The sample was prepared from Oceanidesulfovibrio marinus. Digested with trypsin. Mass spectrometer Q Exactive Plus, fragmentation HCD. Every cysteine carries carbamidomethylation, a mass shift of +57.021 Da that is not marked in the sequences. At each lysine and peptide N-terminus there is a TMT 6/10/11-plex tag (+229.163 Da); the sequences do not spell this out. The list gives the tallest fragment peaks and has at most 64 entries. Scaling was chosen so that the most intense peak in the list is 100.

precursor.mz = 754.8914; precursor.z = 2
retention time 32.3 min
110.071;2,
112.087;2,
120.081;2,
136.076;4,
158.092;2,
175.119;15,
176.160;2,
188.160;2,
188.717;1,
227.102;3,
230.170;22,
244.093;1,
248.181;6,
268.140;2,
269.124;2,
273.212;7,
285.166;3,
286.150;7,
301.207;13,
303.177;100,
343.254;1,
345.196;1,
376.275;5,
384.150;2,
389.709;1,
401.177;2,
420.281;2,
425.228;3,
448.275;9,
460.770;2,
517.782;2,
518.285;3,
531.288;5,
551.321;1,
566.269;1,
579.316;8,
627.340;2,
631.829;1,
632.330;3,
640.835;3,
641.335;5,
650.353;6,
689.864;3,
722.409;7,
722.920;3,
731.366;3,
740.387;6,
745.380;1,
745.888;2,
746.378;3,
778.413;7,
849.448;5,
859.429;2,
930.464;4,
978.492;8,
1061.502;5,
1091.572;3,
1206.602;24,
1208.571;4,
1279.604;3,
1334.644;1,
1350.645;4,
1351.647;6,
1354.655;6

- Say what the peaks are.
  imm R-NH3 (112.087); imm F (120.081); y1-NH3 (158.092); y1 (175.119); whole tag (230.170); internal DQ (244.093); a1 (273.212); y2-H2O (285.166); y2-NH3 (286.150); b1 (301.207); y2 (303.177); y3-NH3 (401.177); a2 (420.281); b2 (448.275); y4 (531.288); a3 (551.321); b3 (579.316); b4 (650.353); y6 (731.366); prec-H2O 2+ (745.888); prec-NH3 2+ (746.378); b5 (778.413); b6 (849.448); y7 (859.429); y8 (930.464); b7 (978.492); y9 (1061.502); b8 (1091.572); b9 (1206.602); y10 (1208.571)

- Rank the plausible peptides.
  #1 AFMAQAELDQR (very high)

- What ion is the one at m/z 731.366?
  m/z 731.366 is identified as y6, representing the last 6 residues (AELDQR), charge 1+.

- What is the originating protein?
  Glycosyltransferase family 4 protein (E8L03_13010, A0ABX6NJD7), residues 438 to 448; the same sequence is also encoded elsewhere (other genes: 1).